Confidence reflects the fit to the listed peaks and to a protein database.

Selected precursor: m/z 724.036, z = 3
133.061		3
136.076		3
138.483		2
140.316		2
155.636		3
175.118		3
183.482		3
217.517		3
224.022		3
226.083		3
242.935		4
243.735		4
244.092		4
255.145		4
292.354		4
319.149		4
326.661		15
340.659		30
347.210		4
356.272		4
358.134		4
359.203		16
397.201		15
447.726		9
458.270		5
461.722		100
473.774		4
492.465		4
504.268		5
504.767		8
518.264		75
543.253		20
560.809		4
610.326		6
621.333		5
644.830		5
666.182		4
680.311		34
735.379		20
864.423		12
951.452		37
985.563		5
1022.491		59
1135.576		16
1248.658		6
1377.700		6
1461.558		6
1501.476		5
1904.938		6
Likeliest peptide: RQEEHIELIASENYVSPR
ID confidence: very high
PTMs: none
Chemical formula: C93H148N28O32
Calculated monoisotopic mass: 2169.0814 Da
Cleavages seen: 13 of 17
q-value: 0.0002
Protein: Serine hydroxymethyltransferase (glyA, A0A2K8UBH2)
Precursor neutral mass: 2169.086 Da
Annotated peaks:
133.061		3 ?
136.076		3 immonium Y
138.483		2 ?
140.316		2 ?
155.636		3 ?
175.118		3 y1
183.482		3 ?
217.517		3 ?
224.022		3 ?
226.083		3 int EN-H2O
242.935		4 ?
243.735		4 ?
244.092		4 int EN
255.145		4 y2-NH3
292.354		4 ?
319.149		4 ?
326.661		15 ?
340.659		30 b5++
347.210		4 ?
356.272		4 ?
358.134		4 ?
359.203		16 y3
397.201		15 b6++
447.726		9 ?
458.270		5 y4
461.722		100 b7++
473.774		4 ?
492.465		4 ?
504.268		5 ?
504.767		8 ?
518.264		75 b8++
543.253		20 b4
560.809		4 ?
610.326		6 b10++
621.333		5 y5
644.830		5 b11-H2O++
666.182		4 ?
680.311		34 b5
735.379		20 y6
864.423		12 y7
951.452		37 y8
985.563		5 ?
1022.491		59 y9
1135.576		16 y10
1248.658		6 y11
1377.700		6 y12
1461.558		6 ?
1501.476		5 ?
1904.938		6 ?

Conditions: Biological source: Candidatus Thiodictyon syntrophicum str. Cad16. Experimental condition: strain: Cad16T; genome: GCA_002813775.1; material: cells from in situ dialysis bag culture; medium: autotrophic Pfennig's medium II; setting: Lake Cadagno chemocline, in situ. Proteins were digested with trypsin. Tandem mass spectra were obtained on Q Exactive by means of HCD fragmentation.